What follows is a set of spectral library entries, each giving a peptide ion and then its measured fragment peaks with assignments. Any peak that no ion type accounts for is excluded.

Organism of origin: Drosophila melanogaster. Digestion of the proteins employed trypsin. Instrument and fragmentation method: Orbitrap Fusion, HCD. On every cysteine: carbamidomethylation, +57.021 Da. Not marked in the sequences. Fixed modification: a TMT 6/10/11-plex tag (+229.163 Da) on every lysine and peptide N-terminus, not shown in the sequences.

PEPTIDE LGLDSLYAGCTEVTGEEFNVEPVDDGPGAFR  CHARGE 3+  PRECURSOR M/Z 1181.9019
120.081 13 imm F
136.076 37 imm Y
175.119 18 y1
187.071 8 internal GE
230.170 13 cleaved tag
259.092 7 internal EE
262.118 8 internal FN
288.119 11 internal TGE
316.114 7 internal GEE
322.187 13 y2
604.320 100 y6
628.386 30 b4
715.419 24 b5
719.345 24 y7
800.508 21 a6
810.493 6 b6-H2O
828.502 52 b6
834.375 11 y8
991.565 29 b7
1030.494 52 y10
1062.603 27 b8
1119.624 18 b9
1141.527 9 y11-H2O
1159.536 24 y11
1279.653 9 b10
1372.645 9 y13
1373.649 12 y13 iso1
1509.743 10 b12
Match probability: 0.99